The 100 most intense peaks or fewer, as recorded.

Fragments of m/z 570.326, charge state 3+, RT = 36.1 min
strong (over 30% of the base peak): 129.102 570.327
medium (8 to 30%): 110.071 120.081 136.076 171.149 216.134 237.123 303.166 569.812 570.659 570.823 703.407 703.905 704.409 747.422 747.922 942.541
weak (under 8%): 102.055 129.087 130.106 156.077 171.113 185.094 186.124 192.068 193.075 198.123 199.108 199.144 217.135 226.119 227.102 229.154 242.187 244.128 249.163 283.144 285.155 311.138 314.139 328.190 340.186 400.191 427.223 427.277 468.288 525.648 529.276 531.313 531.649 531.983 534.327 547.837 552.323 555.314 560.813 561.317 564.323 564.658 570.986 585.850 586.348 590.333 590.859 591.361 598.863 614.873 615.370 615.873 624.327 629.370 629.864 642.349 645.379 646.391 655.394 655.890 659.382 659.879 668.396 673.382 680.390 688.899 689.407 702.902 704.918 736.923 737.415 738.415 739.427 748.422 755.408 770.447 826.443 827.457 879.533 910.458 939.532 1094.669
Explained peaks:
mz,ion
237.123,y2 +FA
400.191,y3 +Y
755.408,y6 +NKI
826.443,y7 +A
939.532,y8 +I
590.859,y10^2+ +LK
703.905,y12^2+ +PE
747.422,y13^2+ +S
216.134,b2 +SK
303.166,b3 +S
642.349,b6 +PEL
770.447,b7 +K
598.863,b11^2+
655.394,b12^2+ +I
736.923,b13^2+ +Y
198.123,b2-H2O
199.108,b2-NH3
285.155,b3-H2O
624.327,b6-H2O
590.333,b11-NH3^2+
646.391,b12-H2O^2+
564.323,precursor-H2O^3+
564.658,precursor-NH3^3+
570.327,precursor^3+
340.186,PEL internal
102.055,E immonium
120.081,F immonium
136.076,Y immonium
217.135,b2 M+1
570.659,precursor^3+ M+1
591.361,y10^2+ M+1
655.890,b12^2+ M+1
704.409,y12^2+ M+1
747.922,y13^2+ M+1
748.422,y13^2+ M+2
Likeliest peptide: SKSPELKIANKIYFA (confident)
Mods: none
Chemical formula: C80H129N19O22
Explained intensity: 45%
Bonds covered: 10 of 14
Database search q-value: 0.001
Residues whose order the peaks leave open: S1-K2, P4-E5, N10-K11, F14-A15

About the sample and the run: Source species: Diaphorina citri. Take into account that no protease digestion was applied to these peptides. The mass spectrometer was Orbitrap Fusion Lumos.